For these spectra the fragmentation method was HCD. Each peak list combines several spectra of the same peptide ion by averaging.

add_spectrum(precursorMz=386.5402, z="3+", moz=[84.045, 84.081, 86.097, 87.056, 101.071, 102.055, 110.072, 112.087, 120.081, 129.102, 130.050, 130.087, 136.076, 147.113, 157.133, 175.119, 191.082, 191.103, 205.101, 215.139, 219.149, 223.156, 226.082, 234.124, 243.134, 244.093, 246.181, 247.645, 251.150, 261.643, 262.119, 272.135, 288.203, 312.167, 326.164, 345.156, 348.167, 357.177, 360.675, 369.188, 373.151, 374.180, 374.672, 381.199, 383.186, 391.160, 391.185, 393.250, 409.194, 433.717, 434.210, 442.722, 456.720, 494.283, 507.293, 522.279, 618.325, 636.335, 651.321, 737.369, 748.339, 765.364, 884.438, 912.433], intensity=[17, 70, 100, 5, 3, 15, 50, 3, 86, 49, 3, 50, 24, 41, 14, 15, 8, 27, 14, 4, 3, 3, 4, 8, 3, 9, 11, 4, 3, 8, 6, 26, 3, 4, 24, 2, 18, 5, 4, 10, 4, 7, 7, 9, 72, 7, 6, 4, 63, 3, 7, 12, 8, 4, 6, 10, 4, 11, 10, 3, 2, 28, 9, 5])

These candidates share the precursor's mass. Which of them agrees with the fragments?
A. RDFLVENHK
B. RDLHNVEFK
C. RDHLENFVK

Chosen: C (RDHLENFVK). For the b and y ions, the match counts are 2 for A, 5 for B and 16 for C.

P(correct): 0.99
Fragment assignments:
mz,ion
84.05,immonium E-H2O
84.08,immonium K-NH3
86.10,immonium L/I
87.06,immonium N
102.06,immonium E
110.07,immonium H
112.09,immonium R-NH3
120.08,immonium F
129.10,y1-H2O
130.09,y1-NH3
147.11,y1
205.10,b3++
215.14,internal LE-CO
223.16,internal HL-CO
226.08,internal EN-H2O
234.12,internal NF-CO
243.13,internal LE
244.09,internal EN
246.18,y2
251.15,internal HL
261.64,b4++
262.12,internal NF
272.14,b2
326.16,b5++
357.18,internal LEN
373.15,internal ENF-H2O
374.18,b6-H2O++
374.67,b6-NH3++
381.20,a3
383.19,b6++
391.16,internal ENF
391.19,b3-H2O
393.25,y3
409.19,b3
456.72,b7++
494.28,a4
507.29,y4
522.28,b4
618.33,y5-H2O
636.34,y5
651.32,b5
737.37,a6
748.34,b6-NH3
765.36,b6
884.44,a7
912.43,b7